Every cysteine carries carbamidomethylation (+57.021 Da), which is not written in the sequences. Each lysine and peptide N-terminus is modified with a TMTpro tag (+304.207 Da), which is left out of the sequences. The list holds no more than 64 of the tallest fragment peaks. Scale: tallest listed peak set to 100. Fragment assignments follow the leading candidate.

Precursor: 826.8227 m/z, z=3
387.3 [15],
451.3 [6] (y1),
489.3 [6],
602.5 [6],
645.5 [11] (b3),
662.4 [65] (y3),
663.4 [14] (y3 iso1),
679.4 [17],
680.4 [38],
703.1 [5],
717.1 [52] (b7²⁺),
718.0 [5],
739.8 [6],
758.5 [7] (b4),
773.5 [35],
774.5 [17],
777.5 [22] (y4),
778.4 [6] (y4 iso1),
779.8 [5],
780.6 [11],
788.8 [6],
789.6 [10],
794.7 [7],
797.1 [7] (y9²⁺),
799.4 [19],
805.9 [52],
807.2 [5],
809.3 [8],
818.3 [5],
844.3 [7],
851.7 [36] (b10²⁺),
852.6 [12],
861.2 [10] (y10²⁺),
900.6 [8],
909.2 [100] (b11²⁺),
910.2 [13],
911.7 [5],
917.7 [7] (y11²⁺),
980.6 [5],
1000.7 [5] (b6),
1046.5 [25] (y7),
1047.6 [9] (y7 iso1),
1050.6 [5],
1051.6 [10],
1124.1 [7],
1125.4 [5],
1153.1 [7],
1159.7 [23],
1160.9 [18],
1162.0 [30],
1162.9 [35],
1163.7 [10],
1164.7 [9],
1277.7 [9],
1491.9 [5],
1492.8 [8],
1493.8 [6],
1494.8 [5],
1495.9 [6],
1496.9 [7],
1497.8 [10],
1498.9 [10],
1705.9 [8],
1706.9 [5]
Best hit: NLLIQNKPGDDPNK
Confidence in the match: 0.99
Also possible: n/a
PTMs: only the fixed ones; Molecular formula: C91[13C]21H187N23[15N]6O32; Backbone bonds with an ion: 8 of 13; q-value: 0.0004; Taxon: Homo sapiens; Measured neutral mass: 2477.446 Da; Residues whose order the peaks leave open: N1-L3, P8-D10, P12-N13

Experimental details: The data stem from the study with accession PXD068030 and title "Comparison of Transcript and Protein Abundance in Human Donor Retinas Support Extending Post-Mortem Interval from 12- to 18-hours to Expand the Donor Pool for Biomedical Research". The sample was taken from Homo sapiens. Sample conditions: material: retina (macular punch inferior to fovea); mixed in multiplex: post-mortem interval 12 h and 18 h, 7 donors; fraction: high pH fraction 28% acetonitrile. Peptides were generated by digestion with trypsin. The spectra come from Orbitrap Eclipse, and fragmentation was by CID. Fragment tolerance: 0.5 m/z.